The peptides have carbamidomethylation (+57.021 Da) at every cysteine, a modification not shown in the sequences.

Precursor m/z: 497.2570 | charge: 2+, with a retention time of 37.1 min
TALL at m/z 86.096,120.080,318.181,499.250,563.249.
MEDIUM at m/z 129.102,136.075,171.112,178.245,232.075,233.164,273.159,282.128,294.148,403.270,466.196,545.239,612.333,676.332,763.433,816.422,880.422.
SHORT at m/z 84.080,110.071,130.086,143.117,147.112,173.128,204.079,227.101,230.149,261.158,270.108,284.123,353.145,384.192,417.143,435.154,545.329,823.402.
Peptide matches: {"LGFLPGDM[Oxidation]K": "almost certain, 99%"}
Mods: oxidation on M8; Chemical formula: C45H72N10O13S; Theoretical neutral mass: 992.5001 Da; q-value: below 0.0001; Observed mass: 992.499 Da; Order not fixed by the main ion series: G6-D7
Matched peaks: 563.249 y5+, 120.080 F immonium, 318.181 b3+, 499.250 y5-CH4SO+, 86.096 L/I immonium, 880.422 y8+, 676.332 y6+, 294.148 y2+, 233.164 internal FL-CO, 171.112 b2+, 282.128 y5++, 612.333 y6-CH4SO+, 545.239 y5-H2O+, 816.422 y8-CH4SO+, 466.196 y4+, 129.102 y1-H2O+, 823.402 y7+, 417.143 internal PGDM[Oxidation], 270.108 internal PGD, 143.117 a2+, 84.080 K-NH3 immonium, 147.112 y1+, 130.086 y1-NH3+, 261.158 internal FL, 230.149 y2-CH4SO+

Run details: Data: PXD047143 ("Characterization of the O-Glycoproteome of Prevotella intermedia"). The sample comes from Prevotella intermedia ATCC 25611 = DSM 20706. Sample conditions: strain: ATCC 25611. Protein cleavage by trypsin. The instrument in this experiment was Orbitrap Fusion Lumos.